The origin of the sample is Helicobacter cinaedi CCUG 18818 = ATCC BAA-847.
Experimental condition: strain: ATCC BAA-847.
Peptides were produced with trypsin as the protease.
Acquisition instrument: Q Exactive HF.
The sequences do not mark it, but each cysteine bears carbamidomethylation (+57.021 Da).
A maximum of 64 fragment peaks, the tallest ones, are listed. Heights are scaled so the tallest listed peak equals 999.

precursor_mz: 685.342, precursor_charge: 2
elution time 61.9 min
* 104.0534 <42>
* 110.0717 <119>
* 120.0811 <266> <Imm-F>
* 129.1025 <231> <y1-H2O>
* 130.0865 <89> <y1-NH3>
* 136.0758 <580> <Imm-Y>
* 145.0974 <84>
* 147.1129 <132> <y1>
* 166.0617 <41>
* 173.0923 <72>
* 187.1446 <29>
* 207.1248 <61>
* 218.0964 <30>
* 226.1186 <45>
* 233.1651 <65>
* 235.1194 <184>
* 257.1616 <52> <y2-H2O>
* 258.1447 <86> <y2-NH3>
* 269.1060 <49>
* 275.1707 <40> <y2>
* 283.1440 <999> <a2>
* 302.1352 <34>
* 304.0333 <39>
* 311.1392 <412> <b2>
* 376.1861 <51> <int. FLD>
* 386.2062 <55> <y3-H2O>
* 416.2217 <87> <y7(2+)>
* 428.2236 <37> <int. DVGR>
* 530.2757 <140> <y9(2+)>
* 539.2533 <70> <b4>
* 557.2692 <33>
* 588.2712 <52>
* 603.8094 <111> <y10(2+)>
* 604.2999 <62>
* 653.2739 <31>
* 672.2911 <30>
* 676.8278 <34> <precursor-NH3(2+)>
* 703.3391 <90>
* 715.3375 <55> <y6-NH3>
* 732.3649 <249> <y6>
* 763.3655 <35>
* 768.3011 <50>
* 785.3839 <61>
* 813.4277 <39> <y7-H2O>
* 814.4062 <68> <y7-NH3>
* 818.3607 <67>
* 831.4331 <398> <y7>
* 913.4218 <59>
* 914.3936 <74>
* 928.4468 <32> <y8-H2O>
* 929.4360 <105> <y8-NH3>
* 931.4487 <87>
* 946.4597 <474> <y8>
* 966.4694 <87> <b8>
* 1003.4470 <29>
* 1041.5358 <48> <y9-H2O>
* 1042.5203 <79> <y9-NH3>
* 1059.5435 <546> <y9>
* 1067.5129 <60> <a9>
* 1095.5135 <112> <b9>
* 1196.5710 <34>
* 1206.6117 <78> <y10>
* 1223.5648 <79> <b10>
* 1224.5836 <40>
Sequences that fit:
1. YFLDVGRDEQK - almost certain
Modifications: none
Calculated monoisotopic mass: 1368.6674 Da
Share of listed intensity explained: 78%
Backbone bonds with an ion: 8 of 10
Source protein: ADP/GDP-polyphosphate phosphotransferase (ppk2, A0AAI8MHA8)
Location: 167-177
Protein's organism: Helicobacter cinaedi